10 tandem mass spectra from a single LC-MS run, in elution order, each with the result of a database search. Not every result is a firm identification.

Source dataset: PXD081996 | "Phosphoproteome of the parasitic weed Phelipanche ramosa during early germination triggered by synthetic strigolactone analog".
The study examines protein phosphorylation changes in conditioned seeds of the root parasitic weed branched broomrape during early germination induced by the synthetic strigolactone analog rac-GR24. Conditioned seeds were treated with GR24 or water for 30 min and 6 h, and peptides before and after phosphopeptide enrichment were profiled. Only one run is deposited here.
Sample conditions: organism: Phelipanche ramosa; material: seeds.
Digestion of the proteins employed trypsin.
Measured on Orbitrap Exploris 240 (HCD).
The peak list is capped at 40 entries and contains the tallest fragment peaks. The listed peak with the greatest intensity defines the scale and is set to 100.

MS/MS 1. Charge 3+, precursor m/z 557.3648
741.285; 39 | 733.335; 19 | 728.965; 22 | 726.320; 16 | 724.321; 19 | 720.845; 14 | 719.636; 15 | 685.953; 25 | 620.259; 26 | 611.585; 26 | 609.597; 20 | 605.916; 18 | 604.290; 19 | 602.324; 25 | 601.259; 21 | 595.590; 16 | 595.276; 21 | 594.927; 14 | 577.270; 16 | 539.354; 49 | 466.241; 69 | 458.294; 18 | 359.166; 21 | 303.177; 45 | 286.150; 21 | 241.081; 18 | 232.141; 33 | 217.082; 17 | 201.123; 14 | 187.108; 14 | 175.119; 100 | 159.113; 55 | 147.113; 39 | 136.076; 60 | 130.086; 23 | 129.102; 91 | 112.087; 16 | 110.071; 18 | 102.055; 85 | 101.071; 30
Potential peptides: none found
Observed mass: 1669.073 Da

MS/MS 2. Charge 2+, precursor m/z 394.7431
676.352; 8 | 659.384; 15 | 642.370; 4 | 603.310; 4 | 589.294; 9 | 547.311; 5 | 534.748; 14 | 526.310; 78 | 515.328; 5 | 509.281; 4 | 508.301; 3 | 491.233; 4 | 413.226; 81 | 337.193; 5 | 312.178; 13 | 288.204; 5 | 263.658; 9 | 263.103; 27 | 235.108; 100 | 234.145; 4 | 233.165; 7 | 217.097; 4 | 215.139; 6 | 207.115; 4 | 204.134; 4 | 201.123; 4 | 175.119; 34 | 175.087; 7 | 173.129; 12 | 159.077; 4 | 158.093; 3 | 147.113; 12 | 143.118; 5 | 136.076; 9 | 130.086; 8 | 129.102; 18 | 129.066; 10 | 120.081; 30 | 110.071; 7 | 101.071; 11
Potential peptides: no confident match
Observed mass: 787.472 Da

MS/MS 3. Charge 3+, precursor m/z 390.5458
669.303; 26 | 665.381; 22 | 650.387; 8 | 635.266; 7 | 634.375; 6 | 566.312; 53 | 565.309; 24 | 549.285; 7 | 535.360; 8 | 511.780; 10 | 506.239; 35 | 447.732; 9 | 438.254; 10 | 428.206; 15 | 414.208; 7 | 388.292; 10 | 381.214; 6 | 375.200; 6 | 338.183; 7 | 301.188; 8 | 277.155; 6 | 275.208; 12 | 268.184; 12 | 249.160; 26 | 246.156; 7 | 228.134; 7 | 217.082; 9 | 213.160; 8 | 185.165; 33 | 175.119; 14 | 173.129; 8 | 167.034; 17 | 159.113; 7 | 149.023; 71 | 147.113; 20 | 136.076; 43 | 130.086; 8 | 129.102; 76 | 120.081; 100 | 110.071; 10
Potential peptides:
* QEVYDFIKK, 0.45
* QEVYDFLKK, 0.45
I/L variants: identical fragment masses.
Observed mass: 1168.616 Da
Fragment annotation (first sequence):
m/z 120.081: immonium F
m/z 129.102: y1-H2O
m/z 130.086: y1-NH3
m/z 136.076: immonium Y
m/z 147.113: y1
m/z 268.184: y4 2+
m/z 275.208: y2
m/z 388.292: y3
m/z 535.360: y4
m/z 635.266: b5
m/z 650.387: y5

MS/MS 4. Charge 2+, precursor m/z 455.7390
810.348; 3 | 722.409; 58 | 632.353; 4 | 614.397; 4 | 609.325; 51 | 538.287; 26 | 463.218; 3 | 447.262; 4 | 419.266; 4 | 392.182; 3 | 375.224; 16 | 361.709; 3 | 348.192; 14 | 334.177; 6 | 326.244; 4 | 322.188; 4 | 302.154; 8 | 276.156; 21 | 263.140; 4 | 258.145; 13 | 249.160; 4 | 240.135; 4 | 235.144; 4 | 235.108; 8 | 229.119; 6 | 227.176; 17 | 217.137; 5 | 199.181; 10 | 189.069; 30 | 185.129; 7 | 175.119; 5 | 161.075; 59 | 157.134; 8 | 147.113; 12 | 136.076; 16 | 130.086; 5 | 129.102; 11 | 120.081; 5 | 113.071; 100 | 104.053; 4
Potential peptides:
* GMLAYVEK, 0.95
Chemical formula: C41H67N9O12S | Explained intensity: 70% | Observed mass: 909.463 Da | Order not shown by the fragments: G1-M2
Fragment annotation:
m/z 104.053: immonium M
m/z 129.102: y1-H2O
m/z 130.086: y1-NH3
m/z 136.076: immonium Y
m/z 147.113: y1
m/z 157.134: LA-CO internal
m/z 161.075: a2
m/z 185.129: LA internal
m/z 189.069: b2
m/z 229.119: VE internal
m/z 235.108: AY internal
m/z 235.144: YV-CO internal
m/z 258.145: y2-H2O
m/z 263.140: YV internal
m/z 276.156: y2
m/z 302.154: b3
m/z 334.177: AYV internal
m/z 348.192: LAY internal
m/z 361.709: y6 2+
m/z 375.224: y3
m/z 392.182: YVE internal
m/z 447.262: LAYV internal
m/z 463.218: AYVE internal
m/z 538.287: y4
m/z 609.325: y5
m/z 722.409: y6

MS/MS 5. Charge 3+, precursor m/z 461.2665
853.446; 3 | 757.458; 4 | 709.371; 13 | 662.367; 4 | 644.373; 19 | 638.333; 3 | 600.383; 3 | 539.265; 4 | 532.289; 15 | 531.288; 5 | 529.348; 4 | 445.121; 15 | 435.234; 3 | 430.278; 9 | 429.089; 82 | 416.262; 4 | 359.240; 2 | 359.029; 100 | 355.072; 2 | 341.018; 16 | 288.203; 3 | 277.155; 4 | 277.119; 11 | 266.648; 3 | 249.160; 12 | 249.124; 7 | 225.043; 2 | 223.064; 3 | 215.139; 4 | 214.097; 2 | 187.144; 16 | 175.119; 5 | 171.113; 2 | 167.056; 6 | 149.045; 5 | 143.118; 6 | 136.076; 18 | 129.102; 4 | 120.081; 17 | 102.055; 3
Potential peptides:
* KQPDLAEAVAAIR, 0.90
Chemical formula: C60H104N18O19 | Explained intensity: 11% | Observed mass: 1380.778 Da | Order not shown by the fragments: K1-E7
Fragment annotation:
m/z 102.055: immonium E
m/z 120.081: b2-H2O 2+
m/z 175.119: y1
m/z 288.203: y2
m/z 359.240: y3
m/z 430.278: y4
m/z 529.348: y5
m/z 600.383: y6
m/z 853.446: b8

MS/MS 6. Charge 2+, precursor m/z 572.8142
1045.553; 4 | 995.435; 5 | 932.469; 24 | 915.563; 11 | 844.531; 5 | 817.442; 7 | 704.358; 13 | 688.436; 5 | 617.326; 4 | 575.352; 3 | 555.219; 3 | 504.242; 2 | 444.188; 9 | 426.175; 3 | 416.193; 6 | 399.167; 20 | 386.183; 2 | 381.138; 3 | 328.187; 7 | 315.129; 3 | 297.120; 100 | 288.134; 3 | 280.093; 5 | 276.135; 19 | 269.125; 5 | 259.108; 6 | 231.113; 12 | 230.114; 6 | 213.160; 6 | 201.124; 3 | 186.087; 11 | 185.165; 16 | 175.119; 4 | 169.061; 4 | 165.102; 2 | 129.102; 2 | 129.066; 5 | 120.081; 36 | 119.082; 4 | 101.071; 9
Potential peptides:
* VLDLSLEEAR, 0.99
Chemical formula: C49H85N13O18 | Explained intensity: 22% | Observed mass: 1143.614 Da | Order not shown by the fragments: E7-A9
Fragment annotation:
m/z 175.119: y1
m/z 185.165: a2
m/z 213.160: b2
m/z 328.187: b3
m/z 504.242: y4
m/z 617.326: y5
m/z 704.358: y6
m/z 817.442: y7
m/z 932.469: y8
m/z 1045.553: y9

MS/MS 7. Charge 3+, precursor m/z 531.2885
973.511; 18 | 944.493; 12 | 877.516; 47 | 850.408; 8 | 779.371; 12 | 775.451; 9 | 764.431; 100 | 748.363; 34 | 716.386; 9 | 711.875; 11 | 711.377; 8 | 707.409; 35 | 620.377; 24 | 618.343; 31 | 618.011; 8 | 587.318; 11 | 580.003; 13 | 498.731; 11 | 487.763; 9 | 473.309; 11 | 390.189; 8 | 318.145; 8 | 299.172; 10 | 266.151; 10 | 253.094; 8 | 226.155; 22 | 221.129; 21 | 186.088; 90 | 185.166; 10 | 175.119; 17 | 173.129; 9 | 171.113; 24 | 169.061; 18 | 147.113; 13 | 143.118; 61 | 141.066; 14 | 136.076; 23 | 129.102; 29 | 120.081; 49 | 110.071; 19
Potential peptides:
* GIFTSLPKPGGGEFGK, 0.90
Chemical formula: C74H114N18O21 | Explained intensity: 29% | Observed mass: 1590.844 Da | Order not shown by the fragments: G1-I2, F3-T4, S5-L6, P7-K8, P9-G15
Fragment annotation:
m/z 120.081: immonium F
m/z 129.102: y1-H2O
m/z 143.118: a2
m/z 147.113: y1
m/z 171.113: b2
m/z 587.318: y12 2+
m/z 711.377: y14 2+
m/z 711.875: y14 2+ isotope
m/z 748.363: y8
m/z 973.511: y10

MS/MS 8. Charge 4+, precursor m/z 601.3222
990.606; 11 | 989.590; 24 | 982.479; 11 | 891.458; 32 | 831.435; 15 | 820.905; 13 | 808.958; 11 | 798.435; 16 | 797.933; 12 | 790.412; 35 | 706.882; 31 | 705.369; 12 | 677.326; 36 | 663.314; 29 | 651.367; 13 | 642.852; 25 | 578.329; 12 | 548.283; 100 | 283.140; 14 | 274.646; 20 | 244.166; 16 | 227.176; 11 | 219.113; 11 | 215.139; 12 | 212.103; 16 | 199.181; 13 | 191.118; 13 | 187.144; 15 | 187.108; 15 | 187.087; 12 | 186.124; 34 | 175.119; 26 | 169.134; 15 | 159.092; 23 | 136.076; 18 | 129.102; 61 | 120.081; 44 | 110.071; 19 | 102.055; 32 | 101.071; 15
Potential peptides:
* KLQADQFKPVEQVTLEPFER, 0.99
Chemical formula: C109H172N28O33 | Explained intensity: 53% | Observed mass: 2401.260 Da | Order not shown by the fragments: K1-F7, K8-V10, P17-E19
Fragment annotation:
m/z 101.071: immonium Q
m/z 102.055: immonium E
m/z 120.081: immonium F
m/z 175.119: y1
m/z 187.144: TL-CO internal
m/z 215.139: TL internal
m/z 274.646: y4 2+
m/z 548.283: y4
m/z 578.329: b10 2+
m/z 642.852: b11 2+
m/z 677.326: y5
m/z 706.882: b12 2+
m/z 790.412: y6
m/z 797.933: b14-H2O 2+
m/z 798.435: b14-H2O 2+ isotope
m/z 831.435: b7
m/z 891.458: y7

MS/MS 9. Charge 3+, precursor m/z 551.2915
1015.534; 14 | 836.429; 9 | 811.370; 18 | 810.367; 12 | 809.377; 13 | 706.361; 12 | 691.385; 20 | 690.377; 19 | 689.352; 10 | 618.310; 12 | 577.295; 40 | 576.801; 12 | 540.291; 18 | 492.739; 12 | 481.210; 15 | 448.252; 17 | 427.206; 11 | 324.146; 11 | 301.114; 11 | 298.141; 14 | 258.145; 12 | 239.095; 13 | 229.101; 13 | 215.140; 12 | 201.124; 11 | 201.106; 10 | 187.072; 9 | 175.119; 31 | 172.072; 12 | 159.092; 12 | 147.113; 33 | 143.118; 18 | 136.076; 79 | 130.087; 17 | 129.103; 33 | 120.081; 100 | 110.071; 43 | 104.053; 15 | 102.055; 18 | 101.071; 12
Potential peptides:
* DSLLAHGAAYLLHDR, 0.90
Chemical formula: C73H114N22O22 | Explained intensity: 29% | Observed mass: 1650.853 Da | Order not shown by the fragments: D1-A5, G7-A9, Y10-L11, H13-D14
Fragment annotation:
m/z 110.071: immonium H
m/z 136.076: immonium Y
m/z 175.119: y1
m/z 298.141: b3-H2O
m/z 427.206: y3
m/z 540.291: y4
m/z 576.801: y10 2+
m/z 836.429: b9
m/z 1015.534: y9

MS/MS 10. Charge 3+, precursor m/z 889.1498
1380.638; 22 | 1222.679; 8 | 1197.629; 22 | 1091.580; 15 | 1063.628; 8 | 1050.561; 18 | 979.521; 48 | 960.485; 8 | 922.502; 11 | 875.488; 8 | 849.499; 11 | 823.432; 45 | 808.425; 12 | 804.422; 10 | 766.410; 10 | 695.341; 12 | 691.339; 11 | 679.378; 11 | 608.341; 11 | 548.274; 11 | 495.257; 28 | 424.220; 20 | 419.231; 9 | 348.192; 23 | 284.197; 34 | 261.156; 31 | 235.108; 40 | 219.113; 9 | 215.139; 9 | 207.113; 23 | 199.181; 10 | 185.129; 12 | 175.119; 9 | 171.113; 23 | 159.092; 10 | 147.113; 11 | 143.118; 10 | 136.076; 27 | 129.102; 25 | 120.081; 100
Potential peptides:
* AYIAEFISTLLFVFAGVGSAIAYNK, 0.99
Chemical formula: C129H193N27O34 | Explained intensity: 77% | Observed mass: 2664.428 Da | Order not shown by the fragments: A1-Y2, S8-L11, F12-V13
Fragment annotation:
m/z 120.081: immonium F
m/z 129.102: y1-H2O
m/z 136.076: immonium Y
m/z 147.113: y1
m/z 185.129: IA internal
m/z 207.113: a2
m/z 215.139: TL internal
m/z 219.113: FA internal
m/z 235.108: b2
m/z 261.156: y2
m/z 348.192: b3
m/z 419.231: b4
m/z 424.220: y3
m/z 495.257: y4
m/z 548.274: b5
m/z 608.341: y5
m/z 679.378: y6
m/z 695.341: b6
m/z 766.410: y7
m/z 808.425: b7
m/z 823.432: y8
m/z 922.502: y9
m/z 979.521: y10
m/z 1050.561: y11
m/z 1091.580: b10-H2O
m/z 1197.629: y12
m/z 1222.679: b11